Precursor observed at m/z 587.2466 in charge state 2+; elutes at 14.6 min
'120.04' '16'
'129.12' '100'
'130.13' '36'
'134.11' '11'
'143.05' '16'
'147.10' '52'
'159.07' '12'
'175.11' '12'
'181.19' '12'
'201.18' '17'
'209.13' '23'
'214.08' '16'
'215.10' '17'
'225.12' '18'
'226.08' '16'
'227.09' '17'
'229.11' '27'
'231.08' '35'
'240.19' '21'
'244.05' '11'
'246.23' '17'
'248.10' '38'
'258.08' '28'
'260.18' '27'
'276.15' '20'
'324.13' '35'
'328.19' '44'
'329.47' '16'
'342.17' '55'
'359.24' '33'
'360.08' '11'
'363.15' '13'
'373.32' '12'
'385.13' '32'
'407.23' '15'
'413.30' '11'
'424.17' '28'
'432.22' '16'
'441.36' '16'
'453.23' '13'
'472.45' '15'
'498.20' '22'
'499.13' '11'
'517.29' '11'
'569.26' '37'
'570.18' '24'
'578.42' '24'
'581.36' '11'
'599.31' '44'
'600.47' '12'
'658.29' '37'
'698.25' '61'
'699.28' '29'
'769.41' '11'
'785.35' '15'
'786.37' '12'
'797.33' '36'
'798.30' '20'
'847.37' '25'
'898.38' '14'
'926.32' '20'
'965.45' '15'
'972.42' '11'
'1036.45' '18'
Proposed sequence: GCDRDTYSEK
Match confidence: 99%
Next best: none in contention
Intensity explained: 21%; Cleavages seen: 3 of 9; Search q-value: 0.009; Source protein: Calsyntenin-1 (CLSTN1, O94985); Position in protein: 313-322; Order taken from the database: G1-R4, D5-Y7, S8-E9
Fragment assignments:
147.10 → y1
363.15 → y3
432.22 → b4
129.12 → y1-18
143.05 → b2-18
248.10 → a3
258.08 → b3-18 or y2-18
276.15 → y2 or b3
898.38 → b8 or y7
578.42 → precursor-18(2+)

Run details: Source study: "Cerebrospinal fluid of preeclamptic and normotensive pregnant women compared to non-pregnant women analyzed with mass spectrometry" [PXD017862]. The analysed material came from Homo sapiens. Sample conditions: material: cerebrospinal fluid; clinical group: non-pregnant. The sample was digested using trypsin. Mass spectrometer Orbitrap Fusion Lumos, fragmentation HCD. MS2 resolution: low (0.5 m/z tolerance).